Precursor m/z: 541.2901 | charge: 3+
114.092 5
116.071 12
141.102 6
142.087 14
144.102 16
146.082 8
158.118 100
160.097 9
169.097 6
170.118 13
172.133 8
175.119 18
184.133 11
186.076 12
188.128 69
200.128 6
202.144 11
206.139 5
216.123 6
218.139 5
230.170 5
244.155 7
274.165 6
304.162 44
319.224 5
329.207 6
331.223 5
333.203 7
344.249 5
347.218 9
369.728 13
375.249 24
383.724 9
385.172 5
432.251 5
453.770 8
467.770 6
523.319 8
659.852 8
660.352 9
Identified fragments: 175.119 -> y1; 230.170 -> intact tag; 304.162 -> y2; 383.724 -> b5^2+; 432.251 -> b6^2+; 467.770 -> b7^2+; 523.319 -> b3-NH3; 659.852 -> b11^2+; 660.352 -> b11^2+ M+1
Best hit: [TMT6plex]-RPGPEPAPATDER
Confidence: 65%
Alternative assignments: none of these, probability 35%
Measured neutral mass: 1620.848 Da

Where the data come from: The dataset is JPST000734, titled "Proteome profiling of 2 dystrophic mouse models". The sample is from Mus musculus. Experimental condition: strain: C57BL/6 background; material: tibialis anterior muscle; health: mixed: healthy and Duchenne muscular dystrophy models; time: 80 weeks of age; multiplexed genotypes: wild type, mdx, mdx52 (3 mice each); fraction: IEF fraction 65. Proteolysis: trypsin. The peptide ions were fragmented by HCD; the mass spectrometer was Q Exactive.